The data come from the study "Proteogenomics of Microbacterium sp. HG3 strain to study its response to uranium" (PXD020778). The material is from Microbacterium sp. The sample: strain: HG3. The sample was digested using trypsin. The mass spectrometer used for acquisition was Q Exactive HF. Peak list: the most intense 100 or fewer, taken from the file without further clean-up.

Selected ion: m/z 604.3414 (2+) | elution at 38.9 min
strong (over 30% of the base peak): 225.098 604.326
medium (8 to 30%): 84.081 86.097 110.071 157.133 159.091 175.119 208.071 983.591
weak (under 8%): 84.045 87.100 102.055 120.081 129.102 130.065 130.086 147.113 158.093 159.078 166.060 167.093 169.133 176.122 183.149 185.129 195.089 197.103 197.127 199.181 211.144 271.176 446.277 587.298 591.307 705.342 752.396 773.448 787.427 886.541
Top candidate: SHPLLVDSLAR
Match confidence: 99%
Modified residues: none | Formula: C53H90N16O16 | Calculated mass: 1206.6721 Da | Error: -3.2 ppm | Intensity explained: 47% | Backbone bonds with an ion: 5 of 10 | Stretches of unproven order: S1-H2, L5-D7, S8-A10
Fragment assignments:
86.097	imm L/I
87.100	imm L/I isotope
110.071	imm H
157.133	internal LA-CO
158.093	y1-NH3
175.119	y1
176.122	y1 isotope
183.149	internal PL-CO
185.129	internal LA
197.103	a2
211.144	internal PL
225.098	b2
446.277	y4
773.448	y7
886.541	y8
983.591	y9